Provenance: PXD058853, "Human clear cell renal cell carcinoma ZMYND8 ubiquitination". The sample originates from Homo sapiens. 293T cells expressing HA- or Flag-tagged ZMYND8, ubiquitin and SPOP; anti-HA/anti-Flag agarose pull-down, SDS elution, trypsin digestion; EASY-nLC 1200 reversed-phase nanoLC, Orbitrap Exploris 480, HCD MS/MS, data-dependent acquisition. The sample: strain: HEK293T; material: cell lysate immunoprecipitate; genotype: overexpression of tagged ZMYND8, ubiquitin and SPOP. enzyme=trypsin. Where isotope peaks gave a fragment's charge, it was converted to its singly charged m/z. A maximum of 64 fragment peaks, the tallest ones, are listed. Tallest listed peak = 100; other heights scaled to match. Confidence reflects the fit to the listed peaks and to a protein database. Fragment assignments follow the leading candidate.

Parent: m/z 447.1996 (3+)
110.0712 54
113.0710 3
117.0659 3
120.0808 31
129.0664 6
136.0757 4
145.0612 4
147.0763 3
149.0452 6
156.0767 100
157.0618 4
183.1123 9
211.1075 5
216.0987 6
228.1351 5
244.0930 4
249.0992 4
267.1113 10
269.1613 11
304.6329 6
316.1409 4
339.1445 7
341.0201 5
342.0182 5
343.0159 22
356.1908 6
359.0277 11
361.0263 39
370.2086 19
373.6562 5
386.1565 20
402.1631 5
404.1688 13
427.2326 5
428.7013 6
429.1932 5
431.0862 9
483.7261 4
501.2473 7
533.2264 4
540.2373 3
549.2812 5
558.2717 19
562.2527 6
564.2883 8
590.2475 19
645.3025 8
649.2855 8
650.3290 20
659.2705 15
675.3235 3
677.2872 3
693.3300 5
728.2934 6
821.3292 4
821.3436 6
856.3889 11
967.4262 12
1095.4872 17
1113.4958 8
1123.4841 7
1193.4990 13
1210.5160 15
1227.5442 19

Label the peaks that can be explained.
156.0767 → y1
269.1613 → y2
370.2086 → y3
501.2473 → y4
558.2717 → y5
645.3025 → y6
267.1113 → b2
404.1688 → b3
304.6329 → b5 2+
249.0992 → b2-H2O
386.1565 → b3-H2O
533.2264 → b4-H2O
590.2475 → b5-H2O
339.1445 → b6-H2O 2+
821.3292 → b8-H2O
117.0659 → int. GS-CO
145.0612 → int. GS
110.0712 → Imm-H
120.0808 → Imm-F

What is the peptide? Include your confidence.
EHHFGSSGMTLH
Match probability: 99%

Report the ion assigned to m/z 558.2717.
The ion at m/z 558.2717 is y5, corresponding to the last 5 residues (GMTLH), charge 1+.

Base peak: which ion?
m/z 156.0767 is identified as y1, representing the last residue (H), charge 1+.